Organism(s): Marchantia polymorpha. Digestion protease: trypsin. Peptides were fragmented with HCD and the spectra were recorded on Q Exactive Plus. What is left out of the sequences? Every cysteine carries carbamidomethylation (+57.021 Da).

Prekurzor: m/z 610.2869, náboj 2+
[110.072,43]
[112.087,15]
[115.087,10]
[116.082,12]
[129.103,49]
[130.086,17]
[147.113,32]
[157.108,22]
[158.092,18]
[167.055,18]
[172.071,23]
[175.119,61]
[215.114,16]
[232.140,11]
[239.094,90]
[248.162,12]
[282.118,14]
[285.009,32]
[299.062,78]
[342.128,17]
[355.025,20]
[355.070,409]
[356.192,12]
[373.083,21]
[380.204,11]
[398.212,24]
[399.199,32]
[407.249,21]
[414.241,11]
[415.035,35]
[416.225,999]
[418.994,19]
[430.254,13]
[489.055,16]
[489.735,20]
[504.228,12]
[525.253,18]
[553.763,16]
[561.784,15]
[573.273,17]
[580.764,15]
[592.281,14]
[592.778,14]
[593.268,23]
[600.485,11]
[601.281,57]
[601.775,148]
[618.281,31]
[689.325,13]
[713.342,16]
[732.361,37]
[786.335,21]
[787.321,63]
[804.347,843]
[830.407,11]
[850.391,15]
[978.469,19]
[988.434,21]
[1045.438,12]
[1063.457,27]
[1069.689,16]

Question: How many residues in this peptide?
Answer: Residue count: 12.

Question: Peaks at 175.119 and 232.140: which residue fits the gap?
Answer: The gap equals 57.021 and corresponds to glycine (G), which has a residue mass of 57.021.

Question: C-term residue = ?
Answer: R (arginine).

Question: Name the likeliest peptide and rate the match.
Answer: RSSASEADPSGR (99%)

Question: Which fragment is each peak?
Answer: y1 = 175.12 | y2 = 232.14 | y4 = 416.23 | y11 = 1063.46 | b6 = 618.28 | b7 = 689.33 | b8 = 804.35 | b10 = 988.43 | b11 = 1045.44 | y1-H2O = 157.11 | y1-NH3 = 158.09 | y2-NH3 = 215.11 | y4-H2O = 398.21 | y4-NH3 = 399.20 | b8-H2O = 786.34 | b8-NH3 = 787.32 | precursor-H2O++ = 601.28 | precursor-NH3++ = 601.78 | imm R-NH3 = 112.09

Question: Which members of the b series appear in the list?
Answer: b6, b7, b8, b10 and b11.